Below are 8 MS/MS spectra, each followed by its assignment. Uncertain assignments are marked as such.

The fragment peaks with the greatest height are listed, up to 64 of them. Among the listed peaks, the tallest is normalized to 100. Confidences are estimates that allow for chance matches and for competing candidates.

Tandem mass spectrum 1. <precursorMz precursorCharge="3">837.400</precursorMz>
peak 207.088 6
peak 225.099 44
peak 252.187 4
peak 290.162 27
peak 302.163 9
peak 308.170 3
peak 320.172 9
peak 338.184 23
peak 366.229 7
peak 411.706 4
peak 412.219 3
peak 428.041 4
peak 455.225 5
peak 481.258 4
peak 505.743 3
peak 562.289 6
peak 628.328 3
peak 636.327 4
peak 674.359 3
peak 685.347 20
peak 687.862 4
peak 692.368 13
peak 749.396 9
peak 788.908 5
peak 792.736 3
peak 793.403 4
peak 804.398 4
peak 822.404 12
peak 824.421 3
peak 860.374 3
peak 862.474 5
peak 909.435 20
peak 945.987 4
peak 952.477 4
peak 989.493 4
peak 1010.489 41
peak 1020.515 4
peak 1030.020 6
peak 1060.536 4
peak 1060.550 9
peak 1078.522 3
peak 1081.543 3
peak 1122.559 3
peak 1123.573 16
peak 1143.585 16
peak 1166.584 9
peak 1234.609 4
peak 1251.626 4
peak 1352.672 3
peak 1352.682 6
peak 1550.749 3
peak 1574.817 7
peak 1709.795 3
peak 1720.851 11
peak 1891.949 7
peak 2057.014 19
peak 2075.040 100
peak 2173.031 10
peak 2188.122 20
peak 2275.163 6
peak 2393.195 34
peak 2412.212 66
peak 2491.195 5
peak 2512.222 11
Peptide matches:
* HSLPSGLGLS(+79.97)ETQITSHGFDNTK(+4.03) [98%]
Elemental formula: C104H161[2H]4N30O40P | Calculated monoisotopic mass: 2509.1788 Da | Bond coverage: 16 of 22 | Observed mass: 2509.178 Da | Stretches of unproven order: H1-S2, P4-L7, S10-E11, T22-K23
Assignments:
peak 207.088 6 (b2-H2O)
peak 225.099 44 (b2)
peak 252.187 4 (y2)
peak 290.162 27 (?)
peak 302.163 9 (?)
peak 308.170 3 (?)
peak 320.172 9 (b3-H2O)
peak 338.184 23 (b3)
peak 366.229 7 (y3)
peak 411.706 4 (y7++)
peak 412.219 3 (internal PSGLG)
peak 428.041 4 (?)
peak 455.225 5 (y8++)
peak 481.258 4 (y4)
peak 505.743 3 (y9++)
peak 562.289 6 (y10++)
peak 628.328 3 (y5)
peak 636.327 4 (?)
peak 674.359 3 (b7-H2O)
peak 685.347 20 (y6)
peak 687.862 4 (?)
peak 692.368 13 (b7)
peak 749.396 9 (b8)
peak 788.908 5 (?)
peak 792.736 3 (?)
peak 793.403 4 (?)
peak 804.398 4 (y7-H2O)
peak 822.404 12 (y7)
peak 824.421 3 (?)
peak 860.374 3 (?)
peak 862.474 5 (b9)
peak 909.435 20 (y8)
peak 945.987 4 (y18-H3PO4++)
peak 952.477 4 (?)
peak 989.493 4 (y19-H3PO4++)
peak 1010.489 41 (y9)
peak 1020.515 4 (?)
peak 1030.020 6 (?)
peak 1060.536 4 (b11-H3PO4)
peak 1060.550 9 (?)
peak 1078.522 3 (?)
peak 1081.543 3 (?)
peak 1122.559 3 (?)
peak 1123.573 16 (y10)
peak 1143.585 16 (?)
peak 1166.584 9 (?)
peak 1234.609 4 (y11-NH3)
peak 1251.626 4 (y11)
peak 1352.672 3 (y12)
peak 1352.682 6 (?)
peak 1550.749 3 (y14-H3PO4)
peak 1574.817 7 (?)
peak 1709.795 3 (?)
peak 1720.851 11 (y16-H3PO4)
peak 1891.949 7 (?)
peak 2057.014 19 (?)
peak 2075.040 100 (y20-H3PO4)
peak 2173.031 10 (y20)
peak 2188.122 20 (y21-H3PO4)
peak 2275.163 6 (y22-H3PO4)
peak 2393.195 34 (?)
peak 2412.212 66 (?)
peak 2491.195 5 (?)
peak 2512.222 11 (?)

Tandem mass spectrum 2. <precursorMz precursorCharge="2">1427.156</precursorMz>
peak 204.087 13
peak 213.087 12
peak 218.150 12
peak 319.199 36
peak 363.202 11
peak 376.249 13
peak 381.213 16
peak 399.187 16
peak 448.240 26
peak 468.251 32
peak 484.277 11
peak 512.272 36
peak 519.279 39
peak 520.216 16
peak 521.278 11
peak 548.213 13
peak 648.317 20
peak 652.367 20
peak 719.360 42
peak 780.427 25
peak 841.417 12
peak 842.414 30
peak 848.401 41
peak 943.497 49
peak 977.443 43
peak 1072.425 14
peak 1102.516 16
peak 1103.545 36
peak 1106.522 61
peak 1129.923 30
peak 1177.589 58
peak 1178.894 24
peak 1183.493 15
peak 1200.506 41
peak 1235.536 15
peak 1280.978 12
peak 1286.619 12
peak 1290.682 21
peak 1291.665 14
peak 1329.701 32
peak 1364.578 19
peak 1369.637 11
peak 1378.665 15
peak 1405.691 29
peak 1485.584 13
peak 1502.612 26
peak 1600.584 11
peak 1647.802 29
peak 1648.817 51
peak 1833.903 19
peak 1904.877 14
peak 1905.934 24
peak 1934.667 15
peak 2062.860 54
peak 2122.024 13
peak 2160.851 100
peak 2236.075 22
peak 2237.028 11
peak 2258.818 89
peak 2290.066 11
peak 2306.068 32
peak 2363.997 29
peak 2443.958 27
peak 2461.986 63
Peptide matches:
* S(+79.97)PSPVANTDASVNQDIAYYQALSAER(+6.02) [75%]
* SPS(+79.97)PVANTDASVNQDIAYYQALSAER(+6.02) [15%]
The peaks do not settle the modification site.
Observed mass: 2852.297 Da
Assignments (top candidate):
peak 204.087 13 (?)
peak 213.087 12 (?)
peak 218.150 12 (?)
peak 319.199 36 (?)
peak 363.202 11 (y3-H2O)
peak 376.249 13 (?)
peak 381.213 16 (y3)
peak 399.187 16 (?)
peak 448.240 26 (?)
peak 468.251 32 (y4)
peak 484.277 11 (?)
peak 512.272 36 (?)
peak 519.279 39 (?)
peak 520.216 16 (a5)
peak 521.278 11 (b6-H3PO4)
peak 548.213 13 (b5)
peak 648.317 20 (?)
peak 652.367 20 (y6)
peak 719.360 42 (?)
peak 780.427 25 (y7)
peak 841.417 12 (?)
peak 842.414 30 (?)
peak 848.401 41 (?)
peak 943.497 49 (y8)
peak 977.443 43 (?)
peak 1072.425 14 (?)
peak 1102.516 16 (?)
peak 1103.545 36 (?)
peak 1106.522 61 (?)
peak 1129.923 30 (?)
peak 1177.589 58 (y10)
peak 1178.894 24 (?)
peak 1183.493 15 (?)
peak 1200.506 41 (?)
peak 1235.536 15 (?)
peak 1280.978 12 (?)
peak 1286.619 12 (y24-NH3++)
peak 1290.682 21 (y11)
peak 1291.665 14 (?)
peak 1329.701 32 (?)
peak 1364.578 19 (?)
peak 1369.637 11 (?)
peak 1378.665 15 (?)
peak 1405.691 29 (y12)
peak 1485.584 13 (?)
peak 1502.612 26 (?)
peak 1600.584 11 (?)
peak 1647.802 29 (y14)
peak 1648.817 51 (y14 13C)
peak 1833.903 19 (y16)
peak 1904.877 14 (?)
peak 1905.934 24 (?)
peak 1934.667 15 (?)
peak 2062.860 54 (?)
peak 2122.024 13 (?)
peak 2160.851 100 (?)
peak 2236.075 22 (?)
peak 2237.028 11 (?)
peak 2258.818 89 (?)
peak 2290.066 11 (?)
peak 2306.068 32 (y21)
peak 2363.997 29 (?)
peak 2443.958 27 (?)
peak 2461.986 63 (?)

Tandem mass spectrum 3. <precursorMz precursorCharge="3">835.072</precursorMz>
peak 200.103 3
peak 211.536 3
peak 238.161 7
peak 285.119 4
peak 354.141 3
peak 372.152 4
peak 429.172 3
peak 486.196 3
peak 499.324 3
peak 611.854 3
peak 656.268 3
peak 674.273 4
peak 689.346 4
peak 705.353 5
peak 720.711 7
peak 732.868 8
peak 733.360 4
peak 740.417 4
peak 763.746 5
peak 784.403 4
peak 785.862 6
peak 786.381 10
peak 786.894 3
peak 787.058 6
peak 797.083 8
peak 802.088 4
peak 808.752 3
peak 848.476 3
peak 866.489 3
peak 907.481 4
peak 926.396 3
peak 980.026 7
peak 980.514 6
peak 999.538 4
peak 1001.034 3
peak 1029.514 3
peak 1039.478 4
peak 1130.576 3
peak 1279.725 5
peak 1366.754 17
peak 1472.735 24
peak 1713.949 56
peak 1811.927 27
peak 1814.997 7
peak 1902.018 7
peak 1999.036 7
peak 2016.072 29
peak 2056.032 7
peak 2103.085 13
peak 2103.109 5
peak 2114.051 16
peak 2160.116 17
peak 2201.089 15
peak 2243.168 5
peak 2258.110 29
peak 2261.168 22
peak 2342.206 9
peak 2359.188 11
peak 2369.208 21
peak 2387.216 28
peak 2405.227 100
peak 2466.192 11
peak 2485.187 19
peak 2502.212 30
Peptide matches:
* SGTGSGGSTPHISGPGPGR(+6.02)PSS(+79.97)K(+4.03)EGR(+6.02) [55%]
* SGTGSGGSTPHISGPGPGR(+6.02)PS(+79.97)SK(+4.03)EGR(+6.02) [40%]
The peaks do not settle the modification site.
Observed mass: 2502.194 Da
Assignments (top candidate):
peak 200.103 3 (?)
peak 211.536 3 (?)
peak 238.161 7 (y2)
peak 285.119 4 (b4-H2O)
peak 354.141 3 (?)
peak 372.152 4 (b5-H2O)
peak 429.172 3 (b6-H2O)
peak 486.196 3 (b7-H2O)
peak 499.324 3 (y4)
peak 611.854 3 (y12-H3PO4++)
peak 656.268 3 (?)
peak 674.273 4 (b9-H2O)
peak 689.346 4 (y13++)
peak 705.353 5 (?)
peak 720.711 7 (?)
peak 732.868 8 (y14++)
peak 733.360 4 (?)
peak 740.417 4 (y15-H3PO4++)
peak 763.746 5 (?)
peak 784.403 4 (?)
peak 785.862 6 (?)
peak 786.381 10 (?)
peak 786.894 3 (?)
peak 787.058 6 (y24+++)
peak 797.083 8 (?)
peak 802.088 4 (?)
peak 808.752 3 (?)
peak 848.476 3 (?)
peak 866.489 3 (?)
peak 907.481 4 (?)
peak 926.396 3 (b11)
peak 980.026 7 (y20-H3PO4++)
peak 980.514 6 (?)
peak 999.538 4 (?)
peak 1001.034 3 (?)
peak 1029.514 3 (?)
peak 1039.478 4 (b12)
peak 1130.576 3 (?)
peak 1279.725 5 (y13-H3PO4)
peak 1366.754 17 (y14-H3PO4)
peak 1472.735 24 (?)
peak 1713.949 56 (y17-H3PO4)
peak 1811.927 27 (y17)
peak 1814.997 7 (y18-H3PO4)
peak 1902.018 7 (y19-H3PO4)
peak 1999.036 7 (?)
peak 2016.072 29 (y21-H3PO4)
peak 2056.032 7 (?)
peak 2103.085 13 (?)
peak 2103.109 5 (y22-H3PO4)
peak 2114.051 16 (y21)
peak 2160.116 17 (y23-H3PO4)
peak 2201.089 15 (y22)
peak 2243.168 5 (?)
peak 2258.110 29 (y23)
peak 2261.168 22 (y24-H3PO4)
peak 2342.206 9 (?)
peak 2359.188 11 (y24)
peak 2369.208 21 (?)
peak 2387.216 28 (?)
peak 2405.227 100 (?)
peak 2466.192 11 (?)
peak 2485.187 19 (?)
peak 2502.212 30 (?)

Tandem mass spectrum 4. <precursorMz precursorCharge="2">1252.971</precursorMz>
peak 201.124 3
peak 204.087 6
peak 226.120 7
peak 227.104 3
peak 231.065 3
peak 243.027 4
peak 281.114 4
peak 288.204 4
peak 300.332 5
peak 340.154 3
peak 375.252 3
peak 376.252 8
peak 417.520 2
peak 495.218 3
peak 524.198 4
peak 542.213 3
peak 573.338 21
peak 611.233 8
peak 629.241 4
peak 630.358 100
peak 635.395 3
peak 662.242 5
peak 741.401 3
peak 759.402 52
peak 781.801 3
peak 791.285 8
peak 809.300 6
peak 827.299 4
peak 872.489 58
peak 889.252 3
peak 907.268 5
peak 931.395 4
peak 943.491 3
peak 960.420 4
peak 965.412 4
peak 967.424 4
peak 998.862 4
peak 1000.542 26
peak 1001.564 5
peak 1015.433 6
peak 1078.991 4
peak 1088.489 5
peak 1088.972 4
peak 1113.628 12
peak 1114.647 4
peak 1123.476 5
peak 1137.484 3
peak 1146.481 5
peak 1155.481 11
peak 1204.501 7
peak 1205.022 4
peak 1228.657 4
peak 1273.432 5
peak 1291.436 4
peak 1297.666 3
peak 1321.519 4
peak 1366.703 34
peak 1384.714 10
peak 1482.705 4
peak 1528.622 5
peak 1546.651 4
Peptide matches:
* ELDDS(+79.97)SS(+79.97)ESS(+79.97)DLQLEGPSTLR [35%]
* ELDDSS(+79.97)S(+79.97)ESS(+79.97)DLQLEGPSTLR [30%]
* ELDDS(+79.97)SS(+79.97)ES(+79.97)SDLQLEGPSTLR [10%]
* ELDDSS(+79.97)S(+79.97)ES(+79.97)SDLQLEGPSTLR [10%]
The peaks do not settle the modification site.
Observed mass: 2503.927 Da
Assignments (top candidate):
peak 201.124 3 (?)
peak 204.087 6 (?)
peak 226.120 7 (?)
peak 227.104 3 (?)
peak 231.065 3 (?)
peak 243.027 4 (?)
peak 281.114 4 (?)
peak 288.204 4 (y2)
peak 300.332 5 (?)
peak 340.154 3 (b3-H2O)
peak 375.252 3 (?)
peak 376.252 8 (?)
peak 417.520 2 (?)
peak 495.218 3 (?)
peak 524.198 4 (?)
peak 542.213 3 (b5-H3PO4)
peak 573.338 21 (y5)
peak 611.233 8 (?)
peak 629.241 4 (b6-H3PO4)
peak 630.358 100 (y6)
peak 635.395 3 (?)
peak 662.242 5 (?)
peak 741.401 3 (?)
peak 759.402 52 (y7)
peak 781.801 3 (?)
peak 791.285 8 (?)
peak 809.300 6 (?)
peak 827.299 4 (?)
peak 872.489 58 (y8)
peak 889.252 3 (?)
peak 907.268 5 (?)
peak 931.395 4 (?)
peak 943.491 3 (?)
peak 960.420 4 (?)
peak 965.412 4 (?)
peak 967.424 4 (?)
peak 998.862 4 (?)
peak 1000.542 26 (y9)
peak 1001.564 5 (?)
peak 1015.433 6 (?)
peak 1078.991 4 (?)
peak 1088.489 5 (?)
peak 1088.972 4 (?)
peak 1113.628 12 (y10)
peak 1114.647 4 (?)
peak 1123.476 5 (?)
peak 1137.484 3 (?)
peak 1146.481 5 (?)
peak 1155.481 11 (?)
peak 1204.501 7 (?)
peak 1205.022 4 (?)
peak 1228.657 4 (y11)
peak 1273.432 5 (?)
peak 1291.436 4 (?)
peak 1297.666 3 (y12-H3PO4)
peak 1321.519 4 (?)
peak 1366.703 34 (?)
peak 1384.714 10 (y13-H3PO4)
peak 1482.705 4 (?)
peak 1528.622 5 (?)
peak 1546.651 4 (?)

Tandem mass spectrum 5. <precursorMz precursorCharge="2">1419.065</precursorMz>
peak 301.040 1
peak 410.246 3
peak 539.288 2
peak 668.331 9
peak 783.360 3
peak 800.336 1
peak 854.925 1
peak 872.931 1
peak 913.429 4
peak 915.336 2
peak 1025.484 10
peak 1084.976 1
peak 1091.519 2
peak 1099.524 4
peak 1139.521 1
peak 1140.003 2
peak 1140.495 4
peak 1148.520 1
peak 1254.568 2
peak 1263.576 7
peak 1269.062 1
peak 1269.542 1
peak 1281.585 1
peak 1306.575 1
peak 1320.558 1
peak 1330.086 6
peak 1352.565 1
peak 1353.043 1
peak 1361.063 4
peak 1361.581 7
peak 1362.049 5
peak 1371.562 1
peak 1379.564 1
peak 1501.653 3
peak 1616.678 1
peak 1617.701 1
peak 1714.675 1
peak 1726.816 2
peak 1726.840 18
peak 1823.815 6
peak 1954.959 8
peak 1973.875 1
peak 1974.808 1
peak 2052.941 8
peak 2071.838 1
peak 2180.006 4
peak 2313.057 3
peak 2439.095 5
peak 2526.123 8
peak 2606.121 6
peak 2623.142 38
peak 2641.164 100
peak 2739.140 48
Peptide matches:
* DSGS(+79.97)DQDLDGAGVR(+6.02)AS(+79.97)DLEDEESAAR(+6.02) [55%]
* DS(+79.97)GSDQDLDGAGVR(+6.02)AS(+79.97)DLEDEESAAR(+6.02) [35%]
The peaks do not settle the modification site.
Observed mass: 2836.115 Da
Assignments (top candidate):
peak 301.040 1 (?)
peak 410.246 3 (y4)
peak 539.288 2 (y5)
peak 668.331 9 (y6)
peak 783.360 3 (y7)
peak 800.336 1 (?)
peak 854.925 1 (?)
peak 872.931 1 (?)
peak 913.429 4 (?)
peak 915.336 2 (b9-H3PO4)
peak 1025.484 10 (y9)
peak 1084.976 1 (?)
peak 1091.519 2 (?)
peak 1099.524 4 (y21-H3PO4++)
peak 1139.521 1 (?)
peak 1140.003 2 (y21-NH3++)
peak 1140.495 4 (y21-NH3++ 13C)
peak 1148.520 1 (y21++)
peak 1254.568 2 (?)
peak 1263.576 7 (?)
peak 1269.062 1 (?)
peak 1269.542 1 (?)
peak 1281.585 1 (?)
peak 1306.575 1 (?)
peak 1320.558 1 (?)
peak 1330.086 6 (?)
peak 1352.565 1 (?)
peak 1353.043 1 (y25-NH3++)
peak 1361.063 4 (?)
peak 1361.581 7 (?)
peak 1362.049 5 (?)
peak 1371.562 1 (?)
peak 1379.564 1 (?)
peak 1501.653 3 (?)
peak 1616.678 1 (?)
peak 1617.701 1 (?)
peak 1714.675 1 (b17-H3PO4)
peak 1726.816 2 (?)
peak 1726.840 18 (y17-H3PO4)
peak 1823.815 6 (?)
peak 1954.959 8 (y19-H3PO4)
peak 1973.875 1 (?)
peak 1974.808 1 (?)
peak 2052.941 8 (y19)
peak 2071.838 1 (b20-H3PO4)
peak 2180.006 4 (?)
peak 2313.057 3 (y22-H3PO4)
peak 2439.095 5 (?)
peak 2526.123 8 (?)
peak 2606.121 6 (?)
peak 2623.142 38 (?)
peak 2641.164 100 (?)
peak 2739.140 48 (?)

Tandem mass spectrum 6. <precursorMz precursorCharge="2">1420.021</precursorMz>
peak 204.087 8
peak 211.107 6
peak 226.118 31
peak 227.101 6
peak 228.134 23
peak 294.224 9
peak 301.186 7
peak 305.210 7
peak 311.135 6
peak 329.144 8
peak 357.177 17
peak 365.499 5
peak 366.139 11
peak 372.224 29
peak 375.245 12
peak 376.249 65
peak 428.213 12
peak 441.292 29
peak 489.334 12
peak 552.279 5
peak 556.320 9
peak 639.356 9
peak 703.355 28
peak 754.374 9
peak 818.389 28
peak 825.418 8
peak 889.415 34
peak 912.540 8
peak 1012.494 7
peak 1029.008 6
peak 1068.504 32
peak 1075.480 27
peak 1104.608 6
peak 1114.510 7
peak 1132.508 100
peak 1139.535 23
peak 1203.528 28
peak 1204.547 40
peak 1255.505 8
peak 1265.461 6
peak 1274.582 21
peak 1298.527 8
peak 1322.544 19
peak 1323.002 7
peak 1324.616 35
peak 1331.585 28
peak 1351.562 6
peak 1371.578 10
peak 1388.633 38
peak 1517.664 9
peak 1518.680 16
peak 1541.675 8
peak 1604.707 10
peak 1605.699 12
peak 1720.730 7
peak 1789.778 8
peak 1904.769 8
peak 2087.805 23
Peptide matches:
* VQEAQDS(+79.97)DS(+79.97)DSEGGAAGGEADM(+15.99)DFLR(+6.02) [85%]
* VQEAQDSDS(+79.97)DS(+79.97)EGGAAGGEADM(+15.99)DFLR(+6.02) [5%]
* VQEAQDS(+79.97)DSDS(+79.97)EGGAAGGEADM(+15.99)DFLR(+6.02) [5%]
The peaks do not settle the modification site.
Elemental formula: C99[13C]6H163N31O55P2S | Calculated monoisotopic mass: 2838.0308 Da | Bond coverage: 17 of 25 | Observed mass: 2838.027 Da | Stretches of unproven order: V1-Q2, Q5-D10, G18-E19, L25-R26
Assignments (top candidate):
peak 204.087 8 (?)
peak 211.107 6 (b2-NH3)
peak 226.118 31 (?)
peak 227.101 6 (?)
peak 228.134 23 (b2)
peak 294.224 9 (y2)
peak 301.186 7 (?)
peak 305.210 7 (?)
peak 311.135 6 (internal QEA-H2O)
peak 329.144 8 (internal QEA)
peak 357.177 17 (b3)
peak 365.499 5 (?)
peak 366.139 11 (?)
peak 372.224 29 (?)
peak 375.245 12 (?)
peak 376.249 65 (?)
peak 428.213 12 (b4)
peak 441.292 29 (y3)
peak 489.334 12 (?)
peak 552.279 5 (?)
peak 556.320 9 (y4)
peak 639.356 9 (y5-CH4SO)
peak 703.355 28 (y5)
peak 754.374 9 (?)
peak 818.389 28 (y6)
peak 825.418 8 (y7-CH4SO)
peak 889.415 34 (y7)
peak 912.540 8 (?)
peak 1012.494 7 (?)
peak 1029.008 6 (?)
peak 1068.504 32 (y10-CH4SO)
peak 1075.480 27 (y9)
peak 1104.608 6 (?)
peak 1114.510 7 (y10-H2O)
peak 1132.508 100 (y10)
peak 1139.535 23 (?)
peak 1203.528 28 (y11)
peak 1204.547 40 (?)
peak 1255.505 8 (?)
peak 1265.461 6 (?)
peak 1274.582 21 (y12)
peak 1298.527 8 (?)
peak 1322.544 19 (?)
peak 1323.002 7 (?)
peak 1324.616 35 (y14-CH4SO)
peak 1331.585 28 (y13)
peak 1351.562 6 (?)
peak 1371.578 10 (y14-NH3)
peak 1388.633 38 (y14)
peak 1517.664 9 (y15)
peak 1518.680 16 (y15 13C)
peak 1541.675 8 (?)
peak 1604.707 10 (y16)
peak 1605.699 12 (y16 13C)
peak 1720.730 7 (?)
peak 1789.778 8 (?)
peak 1904.769 8 (?)
peak 2087.805 23 (?)

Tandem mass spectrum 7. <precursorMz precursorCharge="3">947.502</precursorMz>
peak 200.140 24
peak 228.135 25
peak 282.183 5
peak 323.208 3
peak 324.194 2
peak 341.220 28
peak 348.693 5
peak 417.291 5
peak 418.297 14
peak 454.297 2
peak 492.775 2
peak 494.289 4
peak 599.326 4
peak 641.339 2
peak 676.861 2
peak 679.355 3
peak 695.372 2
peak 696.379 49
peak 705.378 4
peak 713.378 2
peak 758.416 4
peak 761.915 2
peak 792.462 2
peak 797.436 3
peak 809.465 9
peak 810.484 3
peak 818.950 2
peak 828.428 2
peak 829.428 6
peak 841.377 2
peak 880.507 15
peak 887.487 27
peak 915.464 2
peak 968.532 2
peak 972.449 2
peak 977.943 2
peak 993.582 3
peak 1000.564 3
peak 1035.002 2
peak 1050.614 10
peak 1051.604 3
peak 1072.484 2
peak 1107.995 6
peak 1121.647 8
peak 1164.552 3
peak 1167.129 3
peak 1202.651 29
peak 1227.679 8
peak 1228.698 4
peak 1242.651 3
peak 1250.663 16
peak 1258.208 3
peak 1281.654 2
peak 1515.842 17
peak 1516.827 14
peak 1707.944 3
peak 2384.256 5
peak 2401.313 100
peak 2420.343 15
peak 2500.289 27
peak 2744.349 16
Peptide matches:
* NLLPAYR(+6.02)PNLS(+79.97)PPAEAGLALPPTGYR(+6.02) [90%]
Elemental formula: C114[13C]12H199N34O38P | Calculated monoisotopic mass: 2839.4825 Da | Bond coverage: 10 of 25 | Observed mass: 2839.484 Da | Stretches of unproven order: N1-L2, P4-S11, P12-E15, P22-R26
Assignments:
peak 200.140 24 (a2)
peak 228.135 25 (b2)
peak 282.183 5 (internal LPA)
peak 323.208 3 (b3-H2O)
peak 324.194 2 (b3-NH3)
peak 341.220 28 (b3)
peak 348.693 5 (y6++)
peak 417.291 5 (?)
peak 418.297 14 (?)
peak 454.297 2 (?)
peak 492.775 2 (?)
peak 494.289 4 (?)
peak 599.326 4 (y5)
peak 641.339 2 (?)
peak 676.861 2 (?)
peak 679.355 3 (y6-NH3)
peak 695.372 2 (?)
peak 696.379 49 (y6)
peak 705.378 4 (internal PAYR(+6.02)PN)
peak 713.378 2 (?)
peak 758.416 4 (y15++)
peak 761.915 2 (?)
peak 792.462 2 (?)
peak 797.436 3 (?)
peak 809.465 9 (y7)
peak 810.484 3 (?)
peak 818.950 2 (?)
peak 828.428 2 (?)
peak 829.428 6 (?)
peak 841.377 2 (?)
peak 880.507 15 (y8)
peak 887.487 27 (?)
peak 915.464 2 (b17-H2O++)
peak 968.532 2 (?)
peak 972.449 2 (?)
peak 977.943 2 (?)
peak 993.582 3 (y9)
peak 1000.564 3 (?)
peak 1035.002 2 (?)
peak 1050.614 10 (y10)
peak 1051.604 3 (?)
peak 1072.484 2 (?)
peak 1107.995 6 (?)
peak 1121.647 8 (y11)
peak 1164.552 3 (?)
peak 1167.129 3 (?)
peak 1202.651 29 (?)
peak 1227.679 8 (?)
peak 1228.698 4 (?)
peak 1242.651 3 (?)
peak 1250.663 16 (?)
peak 1258.208 3 (y24-H3PO4++)
peak 1281.654 2 (?)
peak 1515.842 17 (y15)
peak 1516.827 14 (?)
peak 1707.944 3 (?)
peak 2384.256 5 (?)
peak 2401.313 100 (?)
peak 2420.343 15 (?)
peak 2500.289 27 (y23)
peak 2744.349 16 (?)

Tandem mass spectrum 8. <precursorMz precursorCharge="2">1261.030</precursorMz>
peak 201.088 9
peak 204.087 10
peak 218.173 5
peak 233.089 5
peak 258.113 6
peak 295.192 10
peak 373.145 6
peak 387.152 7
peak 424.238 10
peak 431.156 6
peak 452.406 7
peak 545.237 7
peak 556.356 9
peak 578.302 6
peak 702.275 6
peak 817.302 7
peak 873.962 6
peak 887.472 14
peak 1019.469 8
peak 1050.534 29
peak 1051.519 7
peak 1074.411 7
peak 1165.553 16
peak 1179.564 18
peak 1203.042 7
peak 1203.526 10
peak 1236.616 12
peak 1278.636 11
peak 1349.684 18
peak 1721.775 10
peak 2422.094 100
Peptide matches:
* AEGEWEDQEALDYFS(+79.97)DK(+4.03)ESGK(+4.03) [99%]
Elemental formula: C105H142[2H]8N25O45P | Calculated monoisotopic mass: 2520.0457 Da | Bond coverage: 9 of 20 | Observed mass: 2520.045 Da | Stretches of unproven order: A1-E2, W5-E6, Q8-E9, A10-D16, S19-K21
Assignments:
peak 201.088 9 (b2)
peak 204.087 10 (?)
peak 218.173 5 (?)
peak 233.089 5 (?)
peak 258.113 6 (b3)
peak 295.192 10 (y3)
peak 373.145 6 (?)
peak 387.152 7 (b4)
peak 424.238 10 (y4)
peak 431.156 6 (internal WED)
peak 452.406 7 (?)
peak 545.237 7 (?)
peak 556.356 9 (y5)
peak 578.302 6 (?)
peak 702.275 6 (b6)
peak 817.302 7 (b7)
peak 873.962 6 (?)
peak 887.472 14 (y8-H3PO4)
peak 1019.469 8 (?)
peak 1050.534 29 (y9-H3PO4)
peak 1051.519 7 (?)
peak 1074.411 7 (b9)
peak 1165.553 16 (y10-H3PO4)
peak 1179.564 18 (?)
peak 1203.042 7 (?)
peak 1203.526 10 (?)
peak 1236.616 12 (?)
peak 1278.636 11 (y11-H3PO4)
peak 1349.684 18 (y12-H3PO4)
peak 1721.775 10 (?)
peak 2422.094 100 (?)

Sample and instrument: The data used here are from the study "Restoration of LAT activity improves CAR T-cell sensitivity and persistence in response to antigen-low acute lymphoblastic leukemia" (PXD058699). Taxonomy: Homo sapiens. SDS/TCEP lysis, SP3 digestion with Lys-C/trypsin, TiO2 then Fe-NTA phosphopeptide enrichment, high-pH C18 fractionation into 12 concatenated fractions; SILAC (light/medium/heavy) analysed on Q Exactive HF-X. Proteins were proteolysed with trypsin. The peptides were measured on Q Exactive HF-X. Where isotope peaks gave a fragment's charge, it was converted to its singly charged m/z.